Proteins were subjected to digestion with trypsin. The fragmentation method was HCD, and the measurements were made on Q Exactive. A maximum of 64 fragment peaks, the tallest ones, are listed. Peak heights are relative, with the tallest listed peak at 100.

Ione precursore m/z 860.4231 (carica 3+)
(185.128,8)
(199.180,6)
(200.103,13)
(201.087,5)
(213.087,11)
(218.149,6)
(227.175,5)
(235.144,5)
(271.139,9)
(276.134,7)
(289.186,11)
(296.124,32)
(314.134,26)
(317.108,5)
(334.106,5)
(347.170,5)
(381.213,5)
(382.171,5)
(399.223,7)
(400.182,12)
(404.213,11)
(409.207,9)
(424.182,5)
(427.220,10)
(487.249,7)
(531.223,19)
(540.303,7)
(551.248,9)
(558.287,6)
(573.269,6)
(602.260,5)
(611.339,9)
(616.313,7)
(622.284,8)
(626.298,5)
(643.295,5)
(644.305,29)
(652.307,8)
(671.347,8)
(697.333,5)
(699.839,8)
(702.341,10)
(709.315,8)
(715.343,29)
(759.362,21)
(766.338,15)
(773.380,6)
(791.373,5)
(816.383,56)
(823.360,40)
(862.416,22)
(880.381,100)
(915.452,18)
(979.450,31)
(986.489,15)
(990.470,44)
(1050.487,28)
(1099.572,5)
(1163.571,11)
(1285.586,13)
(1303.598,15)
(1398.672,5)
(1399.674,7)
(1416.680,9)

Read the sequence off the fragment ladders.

The neutral mass of the precursor (m/z 860.4231, 3+) is 2578.247 Da.

y series, reading in from the C-terminus, initial value water plus a proton (19.018):
y2 218.149: +199.131 = a gap that may be A + K (this step gives no order)
y3 289.186: +71.037 = A
y4 404.213: +115.027 = D
y5 551.248: +147.035 = M(+15.99)
y6 622.284: +71.036 = A
y7 709.315: +87.031 = S
y8 766.338: +57.023 = G
y9 823.360: +57.022 = G
y10 880.381: +57.021 = G
y11 979.450: +99.069 = V
y12 1050.487: +71.037 = A
y13 1163.571: +113.084 = L/I
Delta mass, final y ion to intact peptide (MH+): 1415.68 = residues not identified by this step

From a start of one proton (1.007), the b ions read from the N-terminal end:
b 200.103: +199.096 = a gap that may be A + Q (this step gives no order)
b 271.139: +71.036 = A
b 400.182: +129.043 = E
b 531.223: +131.041 = M
b 644.305: +113.082 = L/I
b 715.343: +71.038 = A
b 862.416: +147.073 = F
b 990.470: +128.054 = Q
b 1303.598: +313.128 = residues not identified by this step
b 1416.680: +113.082 = L/I

Sequence with mass gaps: [199.096 Da]AEMLAFQ[313.128 Da]LLAVGGGSAM[+15.9949]DA[199.131 Da]. Leu and Ile weigh the same, so both are written L.

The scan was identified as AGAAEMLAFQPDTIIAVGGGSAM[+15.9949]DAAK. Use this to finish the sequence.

AGA accounts for the 199.096 gap (calc. 199.096).
PDT accounts for the 313.128 gap (calc. 313.127).
AK accounts for the 199.131 gap (calc. 199.132).
Its calculated mass is 2578.241 Da, and the precursor gives 2578.247.

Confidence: firm, 99%
Identified fragments: 185.128 -> internal-LA; 199.180 -> internal-II-CO; 200.103 -> b3; 201.087 -> internal-AE; 213.087 -> internal-PD; 218.149 -> y2; 227.175 -> internal-II; 271.139 -> b4; 276.134 -> internal-FQ; 289.186 -> y3; 296.124 -> internal-PDT-H2O; 314.134 -> internal-PDT; 334.106 -> internal-AM[+15.9949]D; 347.170 -> internal-AFQ; 382.171 -> b5-H2O; 400.182 -> b5; 404.213 -> y4; 427.220 -> internal-PDTI; 487.249 -> y5-CH4SO; 531.223 -> b6; 540.303 -> internal-PDTII; 551.248 -> y5; 558.287 -> y6-CH4SO; 611.339 -> internal-PDTIIA; 616.313 -> a7; 622.284 -> y6; 626.298 -> b7-H2O; 644.305 -> b7; 697.333 -> b8-H2O; 702.341 -> y8-CH4SO; 709.315 -> y7; 715.343 -> b8; 759.362 -> y9-CH4SO; 766.338 -> y8; 816.383 -> y10-CH4SO; 823.360 -> y9; 862.416 -> b9; 880.381 -> y10; 915.452 -> y11-CH4SO; 979.450 -> y11; 986.489 -> y12-CH4SO; 990.470 -> b10; 1050.487 -> y12; 1099.572 -> y13-CH4SO; 1163.571 -> y13; 1285.586 -> b13-H2O; 1303.598 -> b13; 1398.672 -> b14-H2O; 1399.674 -> b14-H2O iso1; 1416.680 -> b14